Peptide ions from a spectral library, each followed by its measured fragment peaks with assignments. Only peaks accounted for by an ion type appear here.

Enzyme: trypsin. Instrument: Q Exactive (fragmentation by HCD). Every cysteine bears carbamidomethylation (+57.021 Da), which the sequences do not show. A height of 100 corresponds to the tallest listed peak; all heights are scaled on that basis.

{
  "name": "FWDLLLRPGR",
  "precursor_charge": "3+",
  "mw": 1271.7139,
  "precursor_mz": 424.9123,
  "peaks": {"120.081": [82, "imm F"],"159.092": [8, "imm W"],"175.119": [6, "y1"],"201.124": [5, "int(DL-CO)"],"229.119": [4, "int(DL)"],"299.694": [2, "y5++"],"306.160": [16, "a2"],"329.193": [6, "y3"],"334.156": [5, "b2"],"342.203": [2, "int(DLL)"],"356.236": [4, "y6++"],"412.777": [34, "y7++"],"461.778": [2, "y8-NH3++"],"468.272": [2, "y4-NH3"],"470.291": [100, "y8++"],"554.819": [3, "y9-NH3++"],"563.330": [75, "y9++"],"581.354": [4, "y5-NH3"],"694.438": [3, "y6-NH3"]}
}
Reliability: 0.99

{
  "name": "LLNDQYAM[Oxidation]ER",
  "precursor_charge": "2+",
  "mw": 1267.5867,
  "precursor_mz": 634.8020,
  "peaks": {"101.072": [18, "imm Q"],"136.076": [19, "imm Y"],"175.119": [53, "y1"],"199.181": [100, "a2"],"227.176": [43, "b2"],"304.162": [18, "y2"],"522.235": [43, "y4"],"626.288": [47, "precursor-NH3++"],"685.298": [43, "y5"],"813.354": [23, "y6"],"928.381": [28, "y7"],"978.429": [38, "y8-CH4SO"],"1042.428": [61, "y8"]}
}
Reliability: 0.99

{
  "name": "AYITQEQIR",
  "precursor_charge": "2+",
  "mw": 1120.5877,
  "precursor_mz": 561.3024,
  "peaks": {"86.097": [56, "imm L/I"],"101.071": [1, "imm Q"],"136.076": [31, "imm Y"],"175.119": [11, "y1"],"187.144": [6, "int(IT-CO)"],"207.113": [73, "a2"],"215.140": [10, "int(IT)"],"230.114": [4, "int(TQ)"],"235.108": [69, "b2"],"249.160": [7, "int(YI-CO)"],"277.155": [3, "int(YI)"],"288.204": [6, "y2"],"328.180": [3, "y5-H2O++"],"348.193": [7, "b3"],"379.195": [1, "y6-NH3++"],"387.710": [5, "y6++"],"416.264": [7, "y3"],"435.245": [6, "y7-H2O++"],"444.251": [6, "y7++"],"449.242": [6, "b4"],"516.778": [4, "y8-H2O++"],"545.305": [21, "y4"],"552.294": [3, "precursor-H2O++"],"656.337": [4, "y5-NH3"],"673.363": [34, "y5"],"756.399": [4, "y6-H2O"],"757.386": [4, "y6-NH3"],"774.410": [100, "y6"],"869.479": [3, "y7-H2O"],"887.494": [56, "y7"]}
}
Reliability: 0.99